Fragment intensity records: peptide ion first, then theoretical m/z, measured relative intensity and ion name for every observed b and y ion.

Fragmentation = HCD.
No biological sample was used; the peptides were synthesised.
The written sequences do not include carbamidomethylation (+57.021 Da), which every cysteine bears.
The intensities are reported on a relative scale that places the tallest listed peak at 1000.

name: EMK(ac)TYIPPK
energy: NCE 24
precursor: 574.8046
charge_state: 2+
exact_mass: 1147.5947
peak_mz: [888.52, 808.39, 718.41, 695.31, 617.37, 532.24, 510.28, 454.30, 444.76, 431.20, 341.22, 261.09, 244.17, 147.11]
rel: [90, 40, 180, 20, 60, 10, 20, 40, 70, 30, 1000, 20, 70, 30]
ion: ["y7", "b6", "y6", "b5", "y5", "b4", "y8++", "y4", "y7++", "b3", "y3", "b2", "y2", "y1"]

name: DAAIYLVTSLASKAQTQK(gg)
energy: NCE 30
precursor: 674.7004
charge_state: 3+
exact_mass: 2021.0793
peak_mz: [1375.75, 1276.69, 1175.64, 1088.61, 975.52, 918.51, 904.48, 883.00, 826.45, 817.45, 744.92, 689.36, 688.38, 638.85, 618.32, 588.32, 544.81, 534.26, 490.26, 488.26, 389.21, 371.19, 261.16, 258.11, 187.07]
rel: [50, 190, 150, 140, 370, 110, 300, 130, 510, 210, 120, 120, 270, 200, 40, 60, 60, 90, 200, 30, 90, 280, 410, 1000, 650]
ion: ["y12", "y11", "y10", "y9", "y8", "y16++", "y7", "y15++", "y14++", "y6", "y13++", "y5", "y12++", "y11++", "y4", "y10++", "y9++", "b5", "y3", "y8++", "y2", "b4", "y1", "b3", "b2"]

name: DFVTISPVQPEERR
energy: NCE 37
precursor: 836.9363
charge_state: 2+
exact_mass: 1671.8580
peak_mz: [1498.75, 1410.77, 1311.70, 1210.65, 1097.57, 1010.54, 913.48, 814.42, 779.42, 705.89, 686.36, 663.33, 656.35, 605.83, 576.30, 549.29, 505.77, 463.22, 460.26, 362.17, 331.22, 263.10, 175.12]
rel: [20, 10, 90, 70, 260, 240, 20, 40, 490, 120, 180, 30, 160, 80, 10, 220, 200, 300, 130, 370, 170, 1000, 360]
ion: ["b13", "y12", "y11", "y10", "y9", "y8", "y7", "y6", "y13++", "y12++", "y5", "b6", "y11++", "y10++", "b5", "y9++", "y8++", "b4", "y3", "b3", "y2", "b2", "y1"]

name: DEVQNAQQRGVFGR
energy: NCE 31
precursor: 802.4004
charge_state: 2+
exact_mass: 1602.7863
peak_mz: [1429.68, 1372.66, 1225.59, 1126.52, 1069.50, 819.46, 744.89, 680.37, 657.28, 630.83, 613.30, 586.25, 566.80, 535.30, 509.78, 478.28, 474.26, 472.20, 379.21, 344.15, 245.08, 232.14, 175.12]
rel: [40, 20, 40, 20, 40, 10, 1000, 390, 50, 50, 30, 20, 30, 150, 40, 20, 10, 20, 80, 70, 200, 60, 90]
ion: ["b13", "b12", "b11", "b10", "b9", "y7", "y13++", "y12++", "b6", "y11++", "b11++", "b5", "y10++", "y5", "y9++", "y4", "y8++", "b4", "y3", "b3", "b2", "y2", "y1"]

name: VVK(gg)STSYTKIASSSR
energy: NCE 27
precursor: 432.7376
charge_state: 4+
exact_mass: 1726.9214
peak_mz: [1012.54, 980.50, 849.48, 765.40, 748.43, 716.39, 644.33, 629.36, 620.34, 611.35, 600.81, 550.29, 543.62, 528.31, 518.61, 510.60, 507.25, 506.77, 460.59, 441.28, 436.22, 425.24, 374.72, 370.20, 367.20, 349.18, 338.19, 310.67, 264.66, 262.15, 221.14, 218.61, 199.14, 175.12]
rel: [20, 10, 90, 30, 140, 20, 480, 20, 780, 30, 260, 760, 230, 30, 40, 330, 1000, 510, 20, 50, 460, 350, 220, 20, 20, 160, 40, 30, 20, 50, 80, 20, 290, 50]
ion: ["y9", "b8", "y8", "y13++", "y7", "b6", "y12++", "b5", "y6", "b10++", "y11++", "y10++", "y14+++", "b4", "b14+++", "y13+++", "y5", "y9++", "b12+++", "b3", "y4", "y8++", "y7++", "b9+++", "y10+++", "y3", "y9+++", "y6++", "b4++", "y2", "b3++", "y4++", "b2", "y1"]

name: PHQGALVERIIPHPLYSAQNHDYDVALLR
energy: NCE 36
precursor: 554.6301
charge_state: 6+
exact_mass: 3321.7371
peak_mz: [1343.67, 1214.70, 1101.57, 964.51, 937.97, 889.45, 849.48, 832.90, 773.44, 751.37, 724.91, 707.86, 703.39, 686.42, 656.38, 625.65, 607.85, 604.32, 571.39, 553.65, 551.31, 515.96, 494.77, 491.24, 483.61, 472.32, 420.20, 401.29, 363.18, 288.20, 246.12, 235.12, 210.60, 201.15, 182.09, 175.12]
rel: [30, 70, 110, 270, 30, 70, 260, 210, 50, 110, 170, 70, 40, 170, 90, 40, 260, 60, 290, 30, 270, 20, 170, 250, 40, 490, 180, 430, 130, 400, 40, 1000, 100, 30, 80, 490]
ion: ["y11", "b11", "y9", "y8", "y16++", "y15++", "y7", "y14++", "b14++", "y13++", "b13++", "y12++", "b7", "y6", "b12++", "y16+++", "b11++", "b6", "y5", "b15+++", "b10++", "b14+++", "b9++", "b5", "b13+++", "y4", "b4", "y3", "b3", "y2", "b5++", "b2", "b4++", "y3++", "b3++", "y1"]

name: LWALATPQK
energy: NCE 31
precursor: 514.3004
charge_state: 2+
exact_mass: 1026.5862
peak_mz: [914.51, 728.43, 657.39, 544.31, 484.29, 473.27, 372.22, 371.21, 300.17, 275.17, 147.11]
rel: [110, 1000, 280, 160, 10, 130, 580, 150, 380, 10, 20]
ion: ["y8", "y7", "y6", "y5", "b4", "y4", "y3", "b3", "b2", "y2", "y1"]

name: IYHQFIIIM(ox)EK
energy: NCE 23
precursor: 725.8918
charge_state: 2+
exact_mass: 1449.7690
peak_mz: [1304.67, 1175.63, 1174.63, 1037.57, 1028.59, 915.51, 909.51, 802.42, 762.44, 689.34, 669.35, 649.36, 588.32, 587.82, 542.27, 536.27, 423.19, 414.21, 277.15, 276.16, 147.11]
rel: [10, 50, 80, 210, 50, 70, 200, 110, 90, 100, 180, 130, 490, 1000, 140, 90, 80, 260, 20, 20, 40]
ion: ["b10", "b9", "y9", "y8", "b8", "b7", "y7", "b6", "y6", "b5", "y10++", "y5", "b9++", "y9++", "b4", "y4", "y3", "b3", "b2", "y2", "y1"]

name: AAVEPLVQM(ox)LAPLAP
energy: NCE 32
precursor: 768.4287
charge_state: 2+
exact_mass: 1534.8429
peak_mz: [1236.67, 1139.61, 1068.58, 955.49, 808.46, 680.40, 581.33, 468.25, 397.24, 371.19, 300.19, 242.15, 187.11, 143.08, 116.07]
rel: [40, 290, 120, 150, 100, 230, 120, 100, 220, 260, 320, 350, 650, 50, 1000]
ion: ["b12", "b11", "b10", "b9", "b8", "b7", "b6", "b5", "y4", "b4", "y3", "b3", "y2", "b2", "y1"]

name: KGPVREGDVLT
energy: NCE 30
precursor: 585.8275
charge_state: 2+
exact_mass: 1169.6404
peak_mz: [1051.59, 1042.55, 985.53, 938.51, 839.44, 789.41, 667.39, 538.35, 526.30, 493.27, 469.76, 447.24, 420.22, 233.15, 186.12, 120.07]
rel: [100, 260, 90, 240, 120, 20, 20, 20, 1000, 30, 530, 20, 350, 130, 50, 130]
ion: ["b10", "y10", "y9", "b9", "b8", "y7", "b6", "b5", "b10++", "y9++", "b9++", "y4", "b8++", "y2", "b2", "y1"]

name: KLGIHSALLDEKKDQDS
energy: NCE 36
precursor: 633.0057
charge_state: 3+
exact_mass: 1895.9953
peak_mz: [1348.66, 1261.63, 1190.59, 1177.66, 1077.51, 1048.61, 964.42, 884.96, 849.39, 828.42, 820.50, 799.90, 774.94, 743.36, 720.35, 707.42, 674.83, 636.38, 631.32, 595.80, 592.26, 549.35, 539.26, 524.81, 482.71, 467.30, 425.20, 412.29, 410.76, 360.68, 354.21, 349.14, 318.70, 299.21, 275.18, 242.19, 221.08, 106.05]
rel: [53, 53, 158, 53, 316, 158, 579, 316, 316, 526, 526, 53, 158, 632, 474, 579, 211, 105, 105, 105, 737, 316, 263, 158, 211, 105, 263, 316, 526, 105, 1000, 158, 684, 158, 421, 211, 316, 474]
ion: ["y12", "y11", "y10", "b11", "y9", "b10", "y8", "y16++", "y7", "y15++", "b8", "y14++", "b14++", "y13++", "y6", "b7", "y12++", "b6", "y11++", "y10++", "y5", "b5", "y9++", "b10++", "y8++", "b9++", "y7++", "b4", "b8++", "y6++", "b7++", "y3", "b6++", "b3", "b5++", "b2", "y2", "y1"]

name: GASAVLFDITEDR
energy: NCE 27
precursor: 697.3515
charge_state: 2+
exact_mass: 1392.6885
peak_mz: [1265.64, 1178.61, 1107.57, 1008.50, 895.42, 874.47, 748.35, 646.36, 633.32, 520.24, 504.75, 499.29, 419.19, 386.20, 290.15, 287.14, 216.10, 175.12, 129.07]
rel: [20, 40, 550, 1000, 690, 10, 260, 20, 140, 100, 20, 70, 30, 190, 50, 200, 80, 70, 20]
ion: ["y11", "y10", "y9", "y8", "y7", "b9", "y6", "b7", "y5", "y4", "y8++", "b6", "y3", "b5", "y2", "b4", "b3", "y1", "b2"]

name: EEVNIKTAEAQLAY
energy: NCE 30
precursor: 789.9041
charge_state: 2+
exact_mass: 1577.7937
peak_mz: [1326.69, 1213.61, 1107.60, 1085.55, 1014.51, 994.52, 885.47, 814.43, 725.38, 663.85, 607.31, 585.29, 543.28, 507.76, 494.26, 472.20, 366.20, 358.16, 259.09, 253.12, 182.08]
rel: [80, 830, 100, 460, 350, 200, 190, 230, 160, 280, 710, 740, 230, 90, 120, 440, 180, 270, 930, 1000, 860]
ion: ["b12", "b11", "y10", "b10", "b9", "y9", "b8", "b7", "y13++", "b12++", "b11++", "b5", "b10++", "b9++", "y4", "b4", "y3", "b3", "b2", "y2", "y1"]